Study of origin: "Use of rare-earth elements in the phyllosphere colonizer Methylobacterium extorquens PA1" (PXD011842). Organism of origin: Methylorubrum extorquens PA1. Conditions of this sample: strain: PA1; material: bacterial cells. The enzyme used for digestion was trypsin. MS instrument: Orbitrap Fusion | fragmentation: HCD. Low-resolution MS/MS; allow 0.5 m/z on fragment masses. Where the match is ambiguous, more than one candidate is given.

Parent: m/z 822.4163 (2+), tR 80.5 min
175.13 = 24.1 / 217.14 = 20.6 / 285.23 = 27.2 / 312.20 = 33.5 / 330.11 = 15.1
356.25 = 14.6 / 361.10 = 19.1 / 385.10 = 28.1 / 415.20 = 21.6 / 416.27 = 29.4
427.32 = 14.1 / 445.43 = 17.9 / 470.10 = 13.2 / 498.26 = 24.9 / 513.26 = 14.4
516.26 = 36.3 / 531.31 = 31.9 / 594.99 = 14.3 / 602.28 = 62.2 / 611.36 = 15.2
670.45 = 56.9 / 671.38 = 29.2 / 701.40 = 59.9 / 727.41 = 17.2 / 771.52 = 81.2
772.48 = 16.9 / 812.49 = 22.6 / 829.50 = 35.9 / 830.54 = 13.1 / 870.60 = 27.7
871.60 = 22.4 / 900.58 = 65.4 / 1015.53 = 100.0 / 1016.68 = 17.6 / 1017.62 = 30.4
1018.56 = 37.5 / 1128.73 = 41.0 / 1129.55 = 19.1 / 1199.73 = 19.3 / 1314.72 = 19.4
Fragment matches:
y1 175.13
y3 416.27
y4 531.31
y5 602.28
y6 701.40
y7 829.50
y7 2+ 415.20
y8 900.58
y9 1015.53
y10 1128.73
y11 1199.73
y12 1314.72
b2 217.14
b3 330.11
b5 516.26
y2-H2O 285.23
y4-H2O 513.26
y7-NH3 812.49
b3-H2O 312.20
b4-H2O 427.32
b5-H2O 498.26
b6-H2O 611.36
y7 13C 830.54
y9 13C 1016.68
y10 13C 1129.55
Best hit: DTLDALDAQVADLQR
Certainty: 99%
Competing matches: none in contention
Mods: none
Formula: C68H114N20O27
Theoretical neutral mass: 1642.8162 Da
Precursor mass error: +1.1 ppm
Intensity explained: 65%
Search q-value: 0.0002
Source protein: Argininosuccinate lyase (argH, A9W714)
Location: 124-138
Protein's organism: Methylorubrum extorquens
Measured neutral mass: 1642.818 Da
Order not fixed by the main ion series: D1-T2, L13-Q14